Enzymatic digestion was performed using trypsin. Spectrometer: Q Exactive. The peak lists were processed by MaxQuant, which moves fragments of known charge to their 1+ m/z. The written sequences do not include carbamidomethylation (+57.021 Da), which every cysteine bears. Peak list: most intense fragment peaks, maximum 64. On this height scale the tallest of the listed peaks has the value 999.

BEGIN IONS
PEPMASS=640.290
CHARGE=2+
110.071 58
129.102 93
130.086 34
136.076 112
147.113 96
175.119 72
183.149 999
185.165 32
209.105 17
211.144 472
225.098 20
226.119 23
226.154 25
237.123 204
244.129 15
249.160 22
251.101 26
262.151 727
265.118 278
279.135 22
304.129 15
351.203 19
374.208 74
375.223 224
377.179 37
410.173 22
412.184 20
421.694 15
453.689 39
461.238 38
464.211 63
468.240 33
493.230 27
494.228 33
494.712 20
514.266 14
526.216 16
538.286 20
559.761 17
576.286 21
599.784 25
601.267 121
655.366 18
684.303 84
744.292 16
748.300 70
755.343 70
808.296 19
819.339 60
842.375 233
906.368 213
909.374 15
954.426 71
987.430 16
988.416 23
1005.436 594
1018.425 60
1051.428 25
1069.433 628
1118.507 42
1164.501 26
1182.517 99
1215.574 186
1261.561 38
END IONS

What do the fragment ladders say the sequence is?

With a charge of 2+, the precursor at m/z 640.290 amounts to 1278.565 Da as a neutral molecule.

y series read C-terminus first; origin at water plus a proton (19.018):
y1 175.119: +156.101 = R
y2 262.151: +87.032 = S
y3 377.179: +115.028 = D
y4 464.211: +87.032 = S
y5 601.267: +137.056 = H
y6 748.300: +147.033 = M(+15.99)
y7 819.339: +71.039 = A
y8 906.368: +87.029 = S
y9 1069.433: +163.065 = Y
y10 1182.517: +113.084 = L/I
Beyond the last y ion, up to the whole peptide (MH+): 97.06 = P

The b series is read from the N-terminus and starts from a proton (1.007):
b2 211.144: +210.137 = a gap, perhaps L/I + P
b3 374.208: +163.064 = Y
b4 461.238: +87.030 = S
b? 1018.425: +557.187 = a stretch that the mass alone does not identify
The whole peptide (MH+ - H2O) lies 243.14 above the last b ion, matching a gap, perhaps D + K, or R + S

Result: PIYSAM(ox)HSDSR, 1278.566 Da (calculated). The steps do not tell L from I, so the letters chosen there are not shown by the ladders.

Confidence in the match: high, 99%
Fragment assignments:
| m/z | ion |
|---|---|
| 110.071 | imm(H) |
| 136.076 | imm(Y) |
| 175.119 | y1 |
| 183.149 | a2 |
| 211.144 | b2 |
| 225.098 | HS internal |
| 251.101 | YS internal |
| 262.151 | y2 |
| 374.208 | b3 |
| 377.179 | y3 |
| 410.173 | y7(2+) |
| 453.689 | y8(2+) |
| 461.238 | b4 |
| 464.211 | y4 |
| 514.266 | b5-H2O |
| 526.216 | y9-H2O(2+) |
| 601.267 | y5 |
| 684.303 | y6-CH4SO |
| 748.300 | y6 |
| 755.343 | y7-CH4SO |
| 819.339 | y7 |
| 842.375 | y8-CH4SO |
| 906.368 | y8 |
| 954.426 | b9-CH4SO |
| 1005.436 | y9-CH4SO |
| 1018.425 | b9 |
| 1051.428 | y9-H2O |
| 1069.433 | y9 |
| 1164.501 | y10-H2O |
| 1182.517 | y10 |